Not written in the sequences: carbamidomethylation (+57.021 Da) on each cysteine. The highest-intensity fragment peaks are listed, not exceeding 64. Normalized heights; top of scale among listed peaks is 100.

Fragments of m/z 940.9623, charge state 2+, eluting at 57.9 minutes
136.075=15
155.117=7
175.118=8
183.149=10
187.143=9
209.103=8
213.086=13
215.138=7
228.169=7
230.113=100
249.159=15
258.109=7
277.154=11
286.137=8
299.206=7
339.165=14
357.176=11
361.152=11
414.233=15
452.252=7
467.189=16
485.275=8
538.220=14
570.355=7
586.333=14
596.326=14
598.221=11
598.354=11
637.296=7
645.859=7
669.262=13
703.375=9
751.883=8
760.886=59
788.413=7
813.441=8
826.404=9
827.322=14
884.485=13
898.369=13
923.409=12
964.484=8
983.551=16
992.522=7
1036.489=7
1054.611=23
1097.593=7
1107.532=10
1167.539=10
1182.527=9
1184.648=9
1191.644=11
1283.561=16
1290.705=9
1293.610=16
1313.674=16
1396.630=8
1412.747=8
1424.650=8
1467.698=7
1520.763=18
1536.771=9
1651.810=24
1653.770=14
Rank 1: KVADALTNAVAHVDDMPN (0.99)
Elemental formula: C79H129N23O28S | Calculated monoisotopic mass: 1879.9098 Da | Error: +0.1 ppm | Bonds covered: 15 of 17 | Specificity: one end was not made by the enzyme | Order not shown by the fragments: K1-V2, P17-N18
Fragment annotation: 187.14 internal-LT-28, 209.10 internal-AH, 213.09 y2-17, 215.14 internal-LT, 228.17 b2, 230.11 y2, 258.11 internal-ADA, 286.14 internal-VAD, 299.21 b3, 357.18 internal-VADA, 361.15 y3, 414.23 b4, 467.19 internal-HVDD, 485.28 b5, 570.36 a6, 596.33 b12^2, 598.35 b6, 645.86 b13^2, 703.38 b14^2, 751.88 b15-18^2, 760.89 b15^2, 813.44 b8, 826.40 b16^2, 827.32 y7, 884.49 b9, 898.37 y8, 983.55 b10, 1182.53 y11, 1191.64 b12, 1283.56 y12, 1290.71 b13, 1396.63 y13, 1467.70 y14, 1520.76 b15, 1651.81 b16, 1653.77 y16

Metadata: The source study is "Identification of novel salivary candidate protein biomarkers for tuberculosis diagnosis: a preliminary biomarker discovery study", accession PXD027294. Sample origin: Homo sapiens. Saliva from people presenting with symptoms suggestive of tuberculosis was profiled by label-free shotgun proteomics to find candidate diagnostic protein biomarkers. Eleven confirmed TB cases were age-matched with eleven patients with other respiratory diseases, and pooled TB and non-TB samples were also run. The sample: material: saliva. Protein cleavage by trypsin. Spectra were recorded on Q Exactive using HCD fragmentation.